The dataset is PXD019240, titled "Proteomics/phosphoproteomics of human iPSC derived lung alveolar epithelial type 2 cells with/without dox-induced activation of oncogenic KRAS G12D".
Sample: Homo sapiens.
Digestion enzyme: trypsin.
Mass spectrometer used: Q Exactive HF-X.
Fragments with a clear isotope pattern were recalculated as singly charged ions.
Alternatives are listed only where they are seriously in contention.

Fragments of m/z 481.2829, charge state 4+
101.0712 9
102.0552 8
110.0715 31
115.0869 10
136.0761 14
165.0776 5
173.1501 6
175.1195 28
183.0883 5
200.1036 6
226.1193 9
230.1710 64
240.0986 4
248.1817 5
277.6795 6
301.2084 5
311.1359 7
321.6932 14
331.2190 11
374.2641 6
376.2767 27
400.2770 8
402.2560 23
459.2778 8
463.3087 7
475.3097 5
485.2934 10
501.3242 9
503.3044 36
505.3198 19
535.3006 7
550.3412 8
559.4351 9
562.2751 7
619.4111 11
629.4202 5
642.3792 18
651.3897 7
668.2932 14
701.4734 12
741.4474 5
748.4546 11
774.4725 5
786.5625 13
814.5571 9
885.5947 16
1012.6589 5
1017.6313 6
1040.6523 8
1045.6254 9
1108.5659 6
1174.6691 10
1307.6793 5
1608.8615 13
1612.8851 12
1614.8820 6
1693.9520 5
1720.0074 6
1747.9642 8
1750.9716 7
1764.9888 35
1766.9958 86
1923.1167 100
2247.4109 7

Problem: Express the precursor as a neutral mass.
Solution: Take the m/z, subtract 1.00728, multiply what remains by 4, and you get 1921.102 Da.

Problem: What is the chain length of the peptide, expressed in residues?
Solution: It contains 10 residues.

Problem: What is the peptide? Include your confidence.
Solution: (+229.16)-K(+229.16)NLAC(+57.02)EESK(+229.16)R
Certainty: 99%

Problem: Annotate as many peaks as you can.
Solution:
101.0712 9 ?
102.0552 8 Imm-E
110.0715 31 ?
115.0869 10 ?
136.0761 14 ?
165.0776 5 ?
173.1501 6 ?
175.1195 28 y1
183.0883 5 ?
200.1036 6 ?
226.1193 9 ?
230.1710 64 intact tag
240.0986 4 ?
248.1817 5 ?
277.6795 6 ?
301.2084 5 ?
311.1359 7 ?
321.6932 14 ?
331.2190 11 ?
374.2641 6 ?
376.2767 27 ?
400.2770 8 ?
402.2560 23 ?
459.2778 8 ?
463.3087 7 ?
475.3097 5 ?
485.2934 10 ?
501.3242 9 ?
503.3044 36 ?
505.3198 19 ?
535.3006 7 ?
550.3412 8 ?
559.4351 9 a1
562.2751 7 ?
619.4111 11 y3
629.4202 5 ?
642.3792 18 ?
651.3897 7 ?
668.2932 14 ?
701.4734 12 b2
741.4474 5 ?
748.4546 11 y4
774.4725 5 ?
786.5625 13 a3
814.5571 9 b3
885.5947 16 b4
1012.6589 5 ?
1017.6313 6 a5
1040.6523 8 ?
1045.6254 9 b5
1108.5659 6 y7
1174.6691 10 b6
1307.6793 5 ?
1608.8615 13 ?
1612.8851 12 ?
1614.8820 6 ?
1693.9520 5 ?
1720.0074 6 ?
1747.9642 8 ?
1750.9716 7 ?
1764.9888 35 ?
1766.9958 86 ?
1923.1167 100 ?
2247.4109 7 ?

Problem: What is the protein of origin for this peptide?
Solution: Structural maintenance of chromosomes protein 2 (SMC2, O95347), residues 322 to 331.

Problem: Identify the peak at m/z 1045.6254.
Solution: The peak at m/z 1045.6254 comes from b5, that is, the first 5 residues (KNLAC), charge 1+.

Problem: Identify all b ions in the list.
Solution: b2, b3, b4, b5 and b6.